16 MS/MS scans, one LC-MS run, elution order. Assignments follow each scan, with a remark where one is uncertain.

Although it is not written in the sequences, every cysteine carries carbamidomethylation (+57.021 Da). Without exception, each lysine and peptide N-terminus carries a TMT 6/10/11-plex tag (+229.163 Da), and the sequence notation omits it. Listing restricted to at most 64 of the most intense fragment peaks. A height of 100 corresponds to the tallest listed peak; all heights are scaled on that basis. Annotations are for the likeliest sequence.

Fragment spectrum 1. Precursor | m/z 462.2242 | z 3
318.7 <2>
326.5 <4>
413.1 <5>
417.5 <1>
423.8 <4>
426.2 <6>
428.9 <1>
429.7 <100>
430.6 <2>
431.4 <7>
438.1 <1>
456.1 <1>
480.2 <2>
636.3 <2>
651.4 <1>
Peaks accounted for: 318.7 is b4-H3PO4 2+ | 326.5 is y6 2+ | 426.2 is y4 | 429.7 is precursor-H3PO4 3+ | 431.4 is b6-H3PO4 2+ | 651.4 is y6
Proposed peptide: HAS[Phospho]EPQPGPR (90%)
Matched intensity: 85%; Backbone bonds with an ion: 2 of 9; Protein: Disks large-associated protein 3 (Dlgap3, Q6PFD5); Location: 710-719; Order taken from the database: H1-E4, P5-Q6, P7-R10

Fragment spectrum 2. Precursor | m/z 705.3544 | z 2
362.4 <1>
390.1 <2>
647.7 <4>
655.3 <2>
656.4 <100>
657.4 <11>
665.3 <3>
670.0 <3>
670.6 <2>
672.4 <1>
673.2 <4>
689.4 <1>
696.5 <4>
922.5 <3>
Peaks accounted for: 390.1 is b1 | 655.3 is b4-H3PO4 | 656.4 is precursor-H3PO4 2+ | 696.5 is precursor-H2O 2+ | 922.5 is y7-H3PO4
Proposed peptide: CPS[Phospho]VSHGK (70%) or CPSVS[Phospho]HGK (20%)
The site of the modification is ambiguous.
Protein: Regulator of G-protein signaling 9 (Rgs9, O54828); Location: 598-605

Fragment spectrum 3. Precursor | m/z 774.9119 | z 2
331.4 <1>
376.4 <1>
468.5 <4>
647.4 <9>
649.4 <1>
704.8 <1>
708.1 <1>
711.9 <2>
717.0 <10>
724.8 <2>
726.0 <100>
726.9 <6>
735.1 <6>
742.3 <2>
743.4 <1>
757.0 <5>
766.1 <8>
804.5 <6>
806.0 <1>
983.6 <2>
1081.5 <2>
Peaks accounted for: 376.4 is y1 | 468.5 is b2 | 647.4 is y4 | 726.0 is precursor-H3PO4 2+ | 766.1 is precursor-H2O 2+ | 804.5 is b6-H3PO4 | 983.6 is y8-H3PO4 | 1081.5 is y8
Proposed peptide: THPAVS[Phospho]PSSK (95%)
Matched intensity: 77%; Backbone bonds with an ion: 3 of 9; Protein: Ankyrin-2 (Ank2, Q8C8R3); Location: 1772-1781; Order taken from the database: T1-H2, P3-S6, P7-S9

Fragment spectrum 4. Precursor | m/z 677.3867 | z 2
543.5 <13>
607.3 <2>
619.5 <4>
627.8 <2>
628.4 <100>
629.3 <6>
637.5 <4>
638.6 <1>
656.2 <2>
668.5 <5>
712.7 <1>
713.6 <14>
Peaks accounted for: 543.5 is y5 | 628.4 is precursor-H3PO4 2+ | 668.5 is precursor-H2O 2+ | 713.6 is b3-H3PO4
Proposed peptide: KGS[Phospho]PGLTR (60%) or something unlisted (40%)

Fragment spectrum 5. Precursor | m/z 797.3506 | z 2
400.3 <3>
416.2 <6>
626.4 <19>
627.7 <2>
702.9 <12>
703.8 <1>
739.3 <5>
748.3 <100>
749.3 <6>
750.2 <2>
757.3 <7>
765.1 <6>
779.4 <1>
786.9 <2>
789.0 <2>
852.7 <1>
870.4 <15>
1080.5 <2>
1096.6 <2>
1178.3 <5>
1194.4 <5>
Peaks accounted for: 400.3 is y4 | 416.2 is b2 | 626.4 is y6 | 748.3 is precursor-H3PO4 2+ | 870.4 is b6-H3PO4 | 1080.5 is y10-H3PO4 | 1096.6 is b8-H3PO4 | 1178.3 is y10 | 1194.4 is b8
Proposed peptide: GEPQCS[Phospho]PEGPAR (90%)
Matched intensity: 77%; Backbone bonds with an ion: 3 of 11; Protein: Potassium/sodium hyperpolarization-activated cyclic nucleotide-gated channel 2 (Hcn2, O88703); Location: 85-96; Order taken from the database: G1-E2, P3-S6, P7-E8, G9-R12

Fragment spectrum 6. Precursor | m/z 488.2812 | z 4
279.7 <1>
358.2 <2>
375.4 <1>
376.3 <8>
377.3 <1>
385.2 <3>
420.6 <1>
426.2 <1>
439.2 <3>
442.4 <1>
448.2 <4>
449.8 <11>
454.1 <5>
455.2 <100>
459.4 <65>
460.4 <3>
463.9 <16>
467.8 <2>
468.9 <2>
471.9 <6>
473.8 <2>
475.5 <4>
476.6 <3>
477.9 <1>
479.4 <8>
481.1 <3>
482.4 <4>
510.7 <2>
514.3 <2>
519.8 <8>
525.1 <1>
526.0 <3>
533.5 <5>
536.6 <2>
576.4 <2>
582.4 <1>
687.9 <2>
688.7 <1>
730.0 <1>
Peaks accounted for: 376.3 is y1 | 377.3 is y1 13C | 455.2 is b2 | 463.9 is precursor-H3PO4 4+ | 475.5 is y2 | 533.5 is b6-H3PO4 2+ | 687.9 is b8 2+
Proposed peptide: QPPKSS[Phospho]PNTVK (85%) or QPPKS[Phospho]SPNTVK (15%)
The site of the modification is ambiguous.
Matched intensity: 47%; Backbone bonds with an ion: 4 of 10; Protein: Muscarinic acetylcholine receptor M1 (Chrm1, P12657); Location: 317-327; Order taken from the database: Q1-P2, P3-N8

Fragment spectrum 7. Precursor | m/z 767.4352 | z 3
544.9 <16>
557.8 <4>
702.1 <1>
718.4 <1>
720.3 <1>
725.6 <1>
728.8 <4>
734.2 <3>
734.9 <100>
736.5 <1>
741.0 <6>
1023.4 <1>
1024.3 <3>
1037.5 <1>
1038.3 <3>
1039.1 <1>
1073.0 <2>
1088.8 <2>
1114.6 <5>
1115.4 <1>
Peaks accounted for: 544.9 is y5 2+ | 557.8 is b6-H3PO4 2+ | 734.9 is precursor-H3PO4 3+ | 1114.6 is b6-H3PO4 | 1115.4 is b6-H3PO4 13C
Proposed peptide: EVTKES[Phospho]PKEEK (55%) or something unlisted (45%)

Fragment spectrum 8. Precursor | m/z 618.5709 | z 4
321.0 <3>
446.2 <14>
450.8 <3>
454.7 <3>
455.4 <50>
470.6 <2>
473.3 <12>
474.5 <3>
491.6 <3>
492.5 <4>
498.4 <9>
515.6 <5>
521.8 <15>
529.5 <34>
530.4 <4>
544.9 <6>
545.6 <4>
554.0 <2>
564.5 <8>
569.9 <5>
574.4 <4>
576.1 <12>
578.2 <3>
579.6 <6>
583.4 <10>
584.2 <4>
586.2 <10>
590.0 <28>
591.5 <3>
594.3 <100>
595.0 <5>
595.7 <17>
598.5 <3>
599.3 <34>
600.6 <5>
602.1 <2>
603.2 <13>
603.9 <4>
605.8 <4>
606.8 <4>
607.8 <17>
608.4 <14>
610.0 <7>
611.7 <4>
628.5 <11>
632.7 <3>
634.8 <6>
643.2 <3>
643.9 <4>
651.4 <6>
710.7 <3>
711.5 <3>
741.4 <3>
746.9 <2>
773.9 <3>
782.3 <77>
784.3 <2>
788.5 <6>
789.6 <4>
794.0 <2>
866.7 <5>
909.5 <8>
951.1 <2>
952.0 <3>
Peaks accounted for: 455.4 is y2-H2O or y6 2+ | 473.3 is y2 | 474.5 is y2 13C | 594.3 is precursor-H3PO4 4+ | 603.2 is b8 2+ | 741.4 is y4 | 782.3 is b12 2+ | 909.5 is y6 | 951.1 is b16-H3PO4 2+
Proposed peptide: KEGDGSATTDAAPATS[Phospho]PK (80%) or KEGDGSATTDAAPAT[Phospho]SPK (10%)
The site of the modification is ambiguous.
Protein: Neuromodulin (Gap43, P06837); Location: 81-98

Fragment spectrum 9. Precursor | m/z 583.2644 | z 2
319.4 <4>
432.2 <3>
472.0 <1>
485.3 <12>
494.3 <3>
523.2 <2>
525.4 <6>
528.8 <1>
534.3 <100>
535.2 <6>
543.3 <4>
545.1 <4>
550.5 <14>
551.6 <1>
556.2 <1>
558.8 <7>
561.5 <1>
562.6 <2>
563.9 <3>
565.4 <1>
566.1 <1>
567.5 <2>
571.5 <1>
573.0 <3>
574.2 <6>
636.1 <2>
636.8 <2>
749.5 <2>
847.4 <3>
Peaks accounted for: 319.4 is y3 | 432.2 is y4 | 523.2 is b3-H3PO4 | 534.3 is precursor-H3PO4 2+ | 574.2 is precursor-H2O 2+ | 749.5 is b5-H3PO4 | 847.4 is b5
Proposed peptide: S[Phospho]GS[Phospho]IIGSR (90%)
Matched intensity: 60%; Backbone bonds with an ion: 2 of 7; Protein: Serine/arginine-rich splicing factor 7 (Srsf7, Q8BL97); Location: 210-217; Order taken from the database: S1-I4, G6-R8

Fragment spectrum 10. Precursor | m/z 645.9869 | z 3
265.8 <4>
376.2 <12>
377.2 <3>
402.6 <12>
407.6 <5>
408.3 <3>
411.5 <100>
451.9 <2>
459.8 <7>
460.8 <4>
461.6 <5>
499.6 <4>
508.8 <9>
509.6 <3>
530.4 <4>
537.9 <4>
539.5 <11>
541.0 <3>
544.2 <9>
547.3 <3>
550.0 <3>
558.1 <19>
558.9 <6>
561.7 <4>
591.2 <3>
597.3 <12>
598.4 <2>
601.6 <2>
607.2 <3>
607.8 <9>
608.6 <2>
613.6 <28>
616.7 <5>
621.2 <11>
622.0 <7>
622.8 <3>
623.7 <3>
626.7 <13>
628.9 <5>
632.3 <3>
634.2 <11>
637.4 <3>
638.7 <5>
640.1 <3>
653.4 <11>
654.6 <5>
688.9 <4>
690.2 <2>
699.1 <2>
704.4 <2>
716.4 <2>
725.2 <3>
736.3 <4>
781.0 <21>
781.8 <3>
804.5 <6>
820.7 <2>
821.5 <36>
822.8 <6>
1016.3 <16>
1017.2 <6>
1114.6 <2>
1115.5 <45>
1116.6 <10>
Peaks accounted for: 376.2 is y1 | 377.2 is y1 13C | 402.6 is b6-H3PO4 2+ | 411.5 is y5 2+ | 459.8 is b7-H3PO4 2+ | 508.8 is b7 2+ | 539.5 is y2 | 558.1 is b9-H3PO4 2+ or b8 2+ | 613.6 is precursor-H3PO4 3+ | 653.4 is y3 | 654.6 is y3 13C | 716.4 is b5-H3PO4 | 781.0 is b12 2+ | 804.5 is y5-NH3 | 821.5 is y5 | 1016.3 is b7 | 1017.2 is b7 13C | 1114.6 is b9-H3PO4 | 1115.5 is b8 | 1116.6 is b8 13C
Proposed peptide: SQS[Phospho]TTSDVPANYK (30%) or S[Phospho]QSTTSDVPANYK (25%) or SQST[Phospho]TSDVPANYK (15%) or SQSTT[Phospho]SDVPANYK (15%)
The site of the modification is ambiguous.
Protein: TBC1 domain family, member 22B (Tbc1d22b, Q80VE5); Location: 114-126

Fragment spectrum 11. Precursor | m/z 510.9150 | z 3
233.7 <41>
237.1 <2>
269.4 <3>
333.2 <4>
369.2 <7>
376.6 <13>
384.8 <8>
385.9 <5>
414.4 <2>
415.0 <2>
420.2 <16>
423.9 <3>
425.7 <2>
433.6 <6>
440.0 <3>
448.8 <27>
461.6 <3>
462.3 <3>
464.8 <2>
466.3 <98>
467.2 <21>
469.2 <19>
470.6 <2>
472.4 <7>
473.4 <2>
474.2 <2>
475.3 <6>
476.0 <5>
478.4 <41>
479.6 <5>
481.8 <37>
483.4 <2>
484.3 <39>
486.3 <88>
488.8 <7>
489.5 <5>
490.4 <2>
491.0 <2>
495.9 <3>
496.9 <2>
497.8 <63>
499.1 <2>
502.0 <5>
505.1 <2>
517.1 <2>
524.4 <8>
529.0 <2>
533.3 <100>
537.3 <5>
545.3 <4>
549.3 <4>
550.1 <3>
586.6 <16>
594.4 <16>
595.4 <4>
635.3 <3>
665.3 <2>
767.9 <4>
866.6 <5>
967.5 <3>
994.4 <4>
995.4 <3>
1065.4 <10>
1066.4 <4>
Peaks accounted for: 233.7 is y4 2+ | 333.2 is y7 2+ | 369.2 is y3 | 376.6 is b4 2+ | 420.2 is b6-H3PO4 2+ | 448.8 is b7-H3PO4 2+ | 466.3 is y4 | 469.2 is b6 2+ | 478.4 is precursor-H3PO4 3+ | 497.8 is b7 2+ | 524.4 is b8-H2O 2+ | 533.3 is b8 2+ | 594.4 is y6 | 595.4 is y6 13C | 665.3 is y7 | 967.5 is b8-H3PO4 | 994.4 is b7 | 995.4 is b7 13C | 1065.4 is b8 | 1066.4 is b8 13C
Proposed peptide: APS[Phospho]WDAGAPPPR (99%)
Matched intensity: 59%; Backbone bonds with an ion: 6 of 11; Protein: G protein-regulated inducer of neurite outgrowth 1 (Gprin1, Q3UNH4); Location: 712-723; Order taken from the database: A1-W4, P10-R12

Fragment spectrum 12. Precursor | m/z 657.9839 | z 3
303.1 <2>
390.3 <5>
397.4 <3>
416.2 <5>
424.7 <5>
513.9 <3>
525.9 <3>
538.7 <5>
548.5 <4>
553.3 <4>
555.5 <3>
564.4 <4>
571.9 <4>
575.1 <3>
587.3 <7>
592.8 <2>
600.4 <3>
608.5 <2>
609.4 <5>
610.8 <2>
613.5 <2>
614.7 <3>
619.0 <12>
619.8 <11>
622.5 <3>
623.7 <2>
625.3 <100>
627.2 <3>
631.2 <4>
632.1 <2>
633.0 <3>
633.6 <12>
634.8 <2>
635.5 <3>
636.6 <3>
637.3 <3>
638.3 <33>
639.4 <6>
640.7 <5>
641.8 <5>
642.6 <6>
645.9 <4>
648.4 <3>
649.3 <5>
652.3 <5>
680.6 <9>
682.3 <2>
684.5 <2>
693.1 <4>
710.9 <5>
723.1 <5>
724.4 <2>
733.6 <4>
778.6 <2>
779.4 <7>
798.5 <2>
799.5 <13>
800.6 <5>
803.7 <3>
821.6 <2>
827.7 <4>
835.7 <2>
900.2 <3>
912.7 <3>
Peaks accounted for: 303.1 is y2 | 416.2 is y3 | 553.3 is y4 | 555.5 is b3 | 625.3 is precursor-H3PO4 3+ | 682.3 is y5 | 684.5 is b4 | 779.4 is y6 | 799.5 is b5 | 800.6 is b5 13C
Proposed peptide: DPIEDINS[Phospho]PEHIQR (99%)
Matched intensity: 36%; Backbone bonds with an ion: 8 of 13; Protein: Gamma-aminobutyric acid type B receptor subunit 2 (Gabbr2, Q80T41); Location: 876-889; Order taken from the database: D1-I3, I6-S8, Q13-R14

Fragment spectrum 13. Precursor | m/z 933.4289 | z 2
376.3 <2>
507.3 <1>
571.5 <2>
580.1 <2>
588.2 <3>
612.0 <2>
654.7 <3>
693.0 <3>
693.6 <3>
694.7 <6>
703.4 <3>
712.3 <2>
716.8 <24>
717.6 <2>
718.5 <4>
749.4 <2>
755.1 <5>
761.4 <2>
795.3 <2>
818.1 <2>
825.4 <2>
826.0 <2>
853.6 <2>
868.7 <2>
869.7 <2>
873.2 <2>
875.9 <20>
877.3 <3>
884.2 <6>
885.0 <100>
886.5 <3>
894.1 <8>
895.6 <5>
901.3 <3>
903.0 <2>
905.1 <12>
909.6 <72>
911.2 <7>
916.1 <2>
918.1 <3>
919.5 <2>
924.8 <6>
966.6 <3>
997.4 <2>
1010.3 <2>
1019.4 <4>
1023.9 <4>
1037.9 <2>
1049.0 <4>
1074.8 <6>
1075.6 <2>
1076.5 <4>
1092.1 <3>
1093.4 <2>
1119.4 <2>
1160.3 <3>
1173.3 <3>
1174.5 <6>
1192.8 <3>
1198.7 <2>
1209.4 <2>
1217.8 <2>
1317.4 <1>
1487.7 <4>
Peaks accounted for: 376.3 is y1 | 571.5 is b4-H3PO4 | 895.6 is y5 | 1173.3 is b9
Proposed peptide: SQGS[Phospho]TSNSDWMK (30%) or SQGSTS[Phospho]NSDWMK (20%) or S[Phospho]QGSTSNSDWMK (20%) or SQGST[Phospho]SNSDWMK (20%) or something unlisted (10%)
The site of the modification is ambiguous.
Protein: Microtubule-associated protein 1B (Map1b, P14873); Location: 336-347

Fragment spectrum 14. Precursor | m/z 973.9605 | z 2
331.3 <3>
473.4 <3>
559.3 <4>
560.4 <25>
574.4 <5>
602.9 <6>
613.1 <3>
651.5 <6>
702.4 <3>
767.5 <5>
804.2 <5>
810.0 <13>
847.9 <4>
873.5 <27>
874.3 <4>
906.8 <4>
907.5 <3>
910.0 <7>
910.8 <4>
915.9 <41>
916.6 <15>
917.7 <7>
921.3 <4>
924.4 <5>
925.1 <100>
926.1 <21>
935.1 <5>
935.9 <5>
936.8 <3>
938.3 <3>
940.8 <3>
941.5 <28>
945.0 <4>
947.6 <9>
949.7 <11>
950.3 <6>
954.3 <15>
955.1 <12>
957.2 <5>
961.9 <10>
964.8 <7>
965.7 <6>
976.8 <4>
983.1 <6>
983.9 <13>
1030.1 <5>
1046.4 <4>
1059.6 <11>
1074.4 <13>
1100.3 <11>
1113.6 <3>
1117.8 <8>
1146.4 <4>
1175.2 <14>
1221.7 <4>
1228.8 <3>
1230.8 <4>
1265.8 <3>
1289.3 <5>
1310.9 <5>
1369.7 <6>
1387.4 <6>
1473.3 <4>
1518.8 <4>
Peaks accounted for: 331.3 is b1 | 560.4 is y3 | 574.4 is b4-H3PO4 | 873.5 is y6 | 874.3 is y6 13C | 925.1 is precursor-H3PO4 2+ | 1059.6 is y7 | 1074.4 is b7 | 1387.4 is b10 | 1518.8 is y12-H3PO4
Proposed peptide: TSSS[Phospho]SEWPSEPSK (30%) or TSS[Phospho]SSEWPSEPSK (25%) or TSSSS[Phospho]EWPSEPSK (20%) or TS[Phospho]SSSEWPSEPSK (20%)
The site of the modification is ambiguous.
Protein: Rho guanine nucleotide exchange factor TIAM2 (Tiam2, Q6ZPF3); Location: 1521-1533

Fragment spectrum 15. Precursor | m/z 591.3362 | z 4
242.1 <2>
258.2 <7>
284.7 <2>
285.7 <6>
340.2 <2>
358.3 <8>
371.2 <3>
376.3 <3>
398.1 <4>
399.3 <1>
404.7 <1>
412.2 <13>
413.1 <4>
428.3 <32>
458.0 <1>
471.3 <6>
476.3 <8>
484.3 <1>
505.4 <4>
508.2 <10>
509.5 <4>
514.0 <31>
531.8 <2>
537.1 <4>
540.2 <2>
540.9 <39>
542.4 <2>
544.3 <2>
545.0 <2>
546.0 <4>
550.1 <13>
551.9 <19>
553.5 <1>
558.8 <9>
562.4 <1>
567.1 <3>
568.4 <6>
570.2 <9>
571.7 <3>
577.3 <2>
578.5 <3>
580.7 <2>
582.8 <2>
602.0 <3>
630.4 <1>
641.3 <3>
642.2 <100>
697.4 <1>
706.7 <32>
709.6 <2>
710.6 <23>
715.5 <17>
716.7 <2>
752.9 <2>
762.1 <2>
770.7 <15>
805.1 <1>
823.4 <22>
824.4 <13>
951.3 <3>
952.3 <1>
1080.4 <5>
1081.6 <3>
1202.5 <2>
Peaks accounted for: 358.3 is y1-H2O or y4 2+ | 376.3 is y1 | 412.2 is b5 2+ | 428.3 is y7 3+ | 476.3 is b6 2+ | 505.4 is y2 | 508.2 is y9-H2O 3+ | 514.0 is y9 3+ | 537.1 is y5 2+ | 540.9 is b7 2+ | 551.9 is y10 3+ | 642.2 is y7 2+ | 706.7 is y8 2+ | 710.6 is b4 | 715.5 is y4 | 716.7 is y4 13C | 770.7 is y9 2+ | 823.4 is b5 | 951.3 is b6 | 952.3 is b6 13C | 1080.4 is b7
Proposed peptide: SS[Phospho]PEIQEPIKPLEK (75%) or S[Phospho]SPEIQEPIKPLEK (20%)
The site of the modification is ambiguous.
Protein: RAB11-binding protein RELCH (Relch, Q148V7); Location: 243-256

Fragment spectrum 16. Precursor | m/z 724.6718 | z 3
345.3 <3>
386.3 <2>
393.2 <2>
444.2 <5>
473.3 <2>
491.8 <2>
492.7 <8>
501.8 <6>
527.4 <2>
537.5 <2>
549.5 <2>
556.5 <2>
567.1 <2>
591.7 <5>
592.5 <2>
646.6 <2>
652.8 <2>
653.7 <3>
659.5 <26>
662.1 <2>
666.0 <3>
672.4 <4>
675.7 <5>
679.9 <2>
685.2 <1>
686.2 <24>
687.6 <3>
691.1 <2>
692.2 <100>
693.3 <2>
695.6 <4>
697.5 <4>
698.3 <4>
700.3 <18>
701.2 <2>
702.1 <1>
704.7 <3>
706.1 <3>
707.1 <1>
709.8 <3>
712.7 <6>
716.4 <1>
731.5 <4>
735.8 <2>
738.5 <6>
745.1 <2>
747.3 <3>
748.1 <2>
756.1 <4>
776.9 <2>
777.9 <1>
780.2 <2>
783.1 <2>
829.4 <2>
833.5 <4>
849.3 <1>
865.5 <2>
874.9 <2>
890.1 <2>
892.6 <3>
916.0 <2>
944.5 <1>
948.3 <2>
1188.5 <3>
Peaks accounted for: 345.3 is b1 | 393.2 is y3 | 492.7 is b4 2+ | 527.4 is b5-H3PO4 2+ | 692.2 is precursor-H3PO4 3+ | 756.1 is b8 2+ | 865.5 is y13-H3PO4 2+ | 892.6 is y8 | 1188.5 is y10
Proposed peptide: DKS[Phospho]DS[Phospho]ETEGLVFAR (98%)
Matched intensity: 38%; Backbone bonds with an ion: 5 of 13; Protein: Erythrocyte membrane protein band 4.1 like 1 (Epb41l1, E9PV14); Location: 1323-1336; Order taken from the database: K2-D4, S5-E6, T7-E8, G9-V11, F12-R14

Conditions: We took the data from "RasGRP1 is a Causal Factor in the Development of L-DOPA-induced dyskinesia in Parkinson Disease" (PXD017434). In terms of species, the sample is from Mus musculus. Striatum lysed in RIPA, acetone precipitated, reduced/alkylated, trypsin digested, TMT labelled and pooled; phosphopeptides enriched with Fe-NTA; nanoLC on PepMap C18 (240 min gradient), Orbitrap Fusion SPS-MS3. Conditions of this sample: material: striatum; treatment: L-DOPA; extract: phosphopeptide enrichment (Fe-NTA). Proteolytic enzyme: trypsin. Acquired on Orbitrap Fusion with CID. Fragment m/z values are accurate only to about 0.5.